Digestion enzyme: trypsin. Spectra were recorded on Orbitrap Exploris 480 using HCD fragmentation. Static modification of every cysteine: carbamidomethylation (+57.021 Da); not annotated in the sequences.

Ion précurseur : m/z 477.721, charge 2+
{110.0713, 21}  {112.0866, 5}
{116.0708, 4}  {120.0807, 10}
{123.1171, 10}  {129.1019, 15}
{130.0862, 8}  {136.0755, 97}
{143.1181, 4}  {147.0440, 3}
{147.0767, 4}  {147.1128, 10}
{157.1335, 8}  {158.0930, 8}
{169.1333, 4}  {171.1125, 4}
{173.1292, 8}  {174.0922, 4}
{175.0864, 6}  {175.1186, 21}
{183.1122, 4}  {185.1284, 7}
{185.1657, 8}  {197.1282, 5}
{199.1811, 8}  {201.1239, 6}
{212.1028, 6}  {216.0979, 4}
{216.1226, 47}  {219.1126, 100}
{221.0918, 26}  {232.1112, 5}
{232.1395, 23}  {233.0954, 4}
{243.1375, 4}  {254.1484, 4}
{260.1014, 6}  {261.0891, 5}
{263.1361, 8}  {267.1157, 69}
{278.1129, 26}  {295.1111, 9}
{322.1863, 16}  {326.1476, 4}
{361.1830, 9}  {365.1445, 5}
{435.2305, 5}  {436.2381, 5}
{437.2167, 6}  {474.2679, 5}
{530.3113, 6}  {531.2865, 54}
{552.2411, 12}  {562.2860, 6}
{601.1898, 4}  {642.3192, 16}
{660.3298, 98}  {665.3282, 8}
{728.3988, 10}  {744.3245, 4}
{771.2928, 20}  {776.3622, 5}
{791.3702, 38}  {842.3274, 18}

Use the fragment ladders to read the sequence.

The 2+ precursor at m/z 477.721 corresponds to a neutral mass of 953.427 Da.

The y series goes from the C-terminus, and its starting value is water plus a proton (19.018):
y1 175.1186: +156.1008 = R
y2 232.1395: +57.0209 = G
y3 361.1830: +129.0435 = E
y4 474.2679: +113.0849 = L/I
y5 531.2865: +57.0186 = G
y6 660.3298: +129.0433 = E
y7 791.3702: +131.0404 = M
The gap from the last y ion to the whole peptide (MH+) is 163.06, which corresponds to Y

Result: YMEGIEGR, 953.428 Da (calculated). The masses do not tell L from I, so that choice is not read from the ladders.

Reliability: 99%
What each peak is: 112.0866 Imm-R-NH3; 136.0755 Imm-Y; 143.1181 GI-CO internal; 158.0930 y1-NH3; 171.1125 GI internal; 175.1186 y1; 232.1395 y2; 233.0954 ME-CO internal; 261.0891 ME internal; 267.1157 a2; 295.1111 b2; 361.1830 y3; 474.2679 y4; 531.2865 y5; 642.3192 y6-H2O; 660.3298 y6; 791.3702 y7